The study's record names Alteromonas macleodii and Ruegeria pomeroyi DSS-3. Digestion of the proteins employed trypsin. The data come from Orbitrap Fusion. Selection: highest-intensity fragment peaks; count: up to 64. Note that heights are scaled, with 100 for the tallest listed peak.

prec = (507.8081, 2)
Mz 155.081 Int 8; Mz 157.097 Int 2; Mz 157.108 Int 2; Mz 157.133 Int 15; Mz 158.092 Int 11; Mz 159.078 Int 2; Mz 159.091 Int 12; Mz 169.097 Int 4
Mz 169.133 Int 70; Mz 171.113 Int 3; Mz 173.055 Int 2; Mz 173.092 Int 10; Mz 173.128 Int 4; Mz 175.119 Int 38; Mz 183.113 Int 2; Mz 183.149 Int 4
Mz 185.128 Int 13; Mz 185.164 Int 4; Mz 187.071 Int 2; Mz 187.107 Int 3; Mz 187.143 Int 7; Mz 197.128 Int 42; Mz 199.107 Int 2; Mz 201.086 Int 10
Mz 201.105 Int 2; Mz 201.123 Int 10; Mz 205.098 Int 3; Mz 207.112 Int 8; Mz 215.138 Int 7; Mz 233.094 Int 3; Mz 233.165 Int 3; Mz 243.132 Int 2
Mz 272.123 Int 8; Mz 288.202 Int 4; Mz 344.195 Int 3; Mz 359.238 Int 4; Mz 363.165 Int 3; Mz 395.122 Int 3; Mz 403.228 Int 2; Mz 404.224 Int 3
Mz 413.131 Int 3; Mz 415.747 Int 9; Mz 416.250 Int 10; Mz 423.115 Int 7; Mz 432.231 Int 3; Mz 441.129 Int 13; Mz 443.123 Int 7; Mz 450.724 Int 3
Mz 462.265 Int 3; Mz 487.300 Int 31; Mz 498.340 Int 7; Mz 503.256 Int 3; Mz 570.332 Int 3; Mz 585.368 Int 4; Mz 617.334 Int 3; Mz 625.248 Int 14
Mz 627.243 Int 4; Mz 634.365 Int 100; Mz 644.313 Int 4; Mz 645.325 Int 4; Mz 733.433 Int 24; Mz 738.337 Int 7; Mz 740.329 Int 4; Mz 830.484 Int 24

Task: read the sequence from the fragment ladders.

Precursor record: m/z 507.8081 | charge 2+ | neutral mass 1013.602 Da.

y ladder, read from the C-terminal end, beginning with water plus a proton (19.018):
y1 175.119: +156.101 = R
y2 288.202: +113.083 = L/I
y3 359.238: +71.036 = A
y(n) 487.300: +128.062 = maybe Q, or A + G; order not shown
y(n) 634.365: +147.065 = F
y(n) 733.433: +99.068 = V
y(n) 830.484: +97.051 = P
MH+ minus the last y ion: 184.12 = maybe A + L/I; order not shown

Sequence with mass gaps: {184.12}PVF{128.062}ALR. L is written for L/I.

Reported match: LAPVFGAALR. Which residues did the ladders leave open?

- LA: calculated 184.121, observed 184.12
- GA: calculated 128.059, observed 128.062
The peptide's calculated mass is 1013.602 Da.

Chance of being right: 0.99
Interpreted peaks: 634.37 y6, 169.13 internal-PV-CO, 197.13 internal-PV, 175.12 y1, 487.30 y5, 830.48 y8, 733.43 y7, 157.13 a2, 185.13 b2, 158.09 y1-NH3, 415.75 y8²⁺, 288.20 y2, 169.10 internal-AP, 359.24 y3, 344.20 internal-PVF, 205.10 internal-FG, 617.33 y6-NH3, 157.11 y1-H2O